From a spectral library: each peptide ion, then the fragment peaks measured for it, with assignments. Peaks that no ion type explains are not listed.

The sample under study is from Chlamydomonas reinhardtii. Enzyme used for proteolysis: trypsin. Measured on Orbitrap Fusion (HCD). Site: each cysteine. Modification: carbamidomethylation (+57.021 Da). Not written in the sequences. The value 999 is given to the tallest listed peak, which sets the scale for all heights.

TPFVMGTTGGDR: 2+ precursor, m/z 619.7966
[120.081,366] = imm F
[171.113,127] = a2
[175.119,185] = y1
[199.108,100] = b2
[217.133,101] = int PF-CO
[245.128,188] = int PF
[346.176,413] = b3
[417.248,117] = a4
[445.244,168] = b4
[569.271,176] = y11^2+
[606.284,89] = y6
[610.785,93] = precursor-H2O^2+
[663.306,585] = y7
[776.336,85] = y8-H2O
[794.346,999] = y8
[893.413,547] = y9
[1040.485,247] = y10
Posterior probability: 99%

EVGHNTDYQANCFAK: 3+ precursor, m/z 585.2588
[136.076,999] = imm Y
[183.113,281] = y3^2+
[201.123,226] = a2
[218.150,159] = y2
[310.642,154] = b6-H2O^2+
[365.218,143] = y3
[525.248,269] = y4
[549.234,125] = b10-H2O^2+
[620.278,228] = b6-H2O
[639.291,519] = y5
[710.329,974] = y6
[735.307,720] = b7-H2O
[753.316,251] = b7
[821.362,272] = y7-NH3
[838.386,217] = y7
Posterior probability: 99%